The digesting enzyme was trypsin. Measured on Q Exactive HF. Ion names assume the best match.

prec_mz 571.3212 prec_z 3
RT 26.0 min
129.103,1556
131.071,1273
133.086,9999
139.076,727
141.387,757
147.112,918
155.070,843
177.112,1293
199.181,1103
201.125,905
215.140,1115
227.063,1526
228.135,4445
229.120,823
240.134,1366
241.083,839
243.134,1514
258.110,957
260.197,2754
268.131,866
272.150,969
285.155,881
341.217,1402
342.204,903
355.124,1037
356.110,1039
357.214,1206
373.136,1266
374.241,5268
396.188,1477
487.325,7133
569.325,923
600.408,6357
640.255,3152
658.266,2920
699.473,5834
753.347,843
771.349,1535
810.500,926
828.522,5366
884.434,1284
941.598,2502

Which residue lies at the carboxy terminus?
That is lysine (K).

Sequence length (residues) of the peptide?
Peptide length = 15 residues.

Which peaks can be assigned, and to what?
{"y4": 487.325, "y5": 600.408, "y6": 699.473, "y7": 828.522, "y3": 374.241, "int VQ": 228.135, "b6-H2O": 640.255, "b6": 658.266, "y2": 260.197, "y8": 941.598, "y1-H2O": 129.103, "b7": 771.349, "int LE": 243.134, "b4-H2O": 396.188, "int LLN": 341.217, "b8": 884.434, "int QED": 373.136, "y3-NH3": 357.214, "int LE-CO": 215.140, "int QED-H2O": 355.124, "int QE": 258.110, "y7-H2O": 810.500, "y1": 147.112, "int DI-CO": 201.125, "int DIL": 342.204, "int GVQ": 285.155, "b3-H2O": 268.131, "b7-H2O": 753.347, "int DI": 229.120}

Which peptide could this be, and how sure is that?
EGVQEDILEVLLNLK
Conf.: 0.99

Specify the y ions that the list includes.
y1, y2, y3, y4, y5, y6, y7 and y8.